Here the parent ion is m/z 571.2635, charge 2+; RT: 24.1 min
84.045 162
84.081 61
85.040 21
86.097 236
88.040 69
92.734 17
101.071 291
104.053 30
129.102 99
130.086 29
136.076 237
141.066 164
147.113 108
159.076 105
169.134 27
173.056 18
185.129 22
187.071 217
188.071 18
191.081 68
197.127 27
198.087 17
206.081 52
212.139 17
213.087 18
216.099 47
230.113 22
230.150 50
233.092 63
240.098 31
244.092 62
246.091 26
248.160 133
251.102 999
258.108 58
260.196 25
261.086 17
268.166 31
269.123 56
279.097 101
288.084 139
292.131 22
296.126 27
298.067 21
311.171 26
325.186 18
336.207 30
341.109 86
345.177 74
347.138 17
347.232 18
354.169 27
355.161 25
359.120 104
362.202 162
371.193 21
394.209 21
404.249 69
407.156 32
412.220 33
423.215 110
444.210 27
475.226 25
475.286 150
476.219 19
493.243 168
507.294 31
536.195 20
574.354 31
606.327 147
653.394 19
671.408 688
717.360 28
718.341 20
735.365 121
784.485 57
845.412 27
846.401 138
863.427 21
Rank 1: DYQELMNTK (0.99)
Elemental formula: C48H76N12O18S; Precursor error: +0.3 ppm; Bonds covered: 7 of 8; From protein: Keratin, type II cytoskeletal 1 (KRT1, P04264); Taxon: Homo sapiens; Precursor neutral mass: 1140.512 Da; Residues whose order the peaks leave open: D1-Y2
Fragment annotation: 147.113 = y1+; 248.160 = y2+; 362.202 = y3+; 493.243 = y4+; 606.327 = y5+; 735.365 = y6+; 863.427 = y7+; 279.097 = b2+; 407.156 = b3+; 536.195 = b4+; 129.102 = y1-H2O+; 130.086 = y1-NH3+; 230.150 = y2-H2O+; 345.177 = y3-NH3+; 476.219 = y4-NH3+; 717.360 = y6-H2O+; 718.341 = y6-NH3+; 845.412 = y7-H2O+; 846.401 = y7-NH3+; 423.215 = y7-H2O++; 261.086 = b2-H2O+; 88.040 = a1+; 251.102 = a2+; 198.087 = internal NT-H2O; 216.099 = internal NT; 230.113 = internal QE-CO; 240.098 = internal QE-H2O; 246.091 = internal MN; 258.108 = internal QE; 292.131 = internal YQ; 347.138 = internal MNT; 371.193 = internal QEL; 84.045 = imm. E-H2O; 84.081 = imm. K-NH3; 86.097 = imm. L/I; 101.071 = imm. Q; 104.053 = imm. M; 136.076 = imm. Y

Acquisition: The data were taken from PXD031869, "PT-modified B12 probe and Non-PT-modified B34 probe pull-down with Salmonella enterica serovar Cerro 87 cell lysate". The sample material stems from Salmonella enterica subsp. enterica serovar Cerro. Streptavidin bead pull-down with biotinylated DNA probes, SDS-PAGE, in-gel trypsin digestion, Strata X desalting, nano-LC C18 (44 min gradient), Q Exactive HCD MS/MS, Mascot search. Conditions of this sample: strain: Cerro 87; material: cell lysate pull-down; medium: LB; treatment: PT-modified DNA probe B12 pull-down. The sample was digested using trypsin. Recorded on Q Exactive.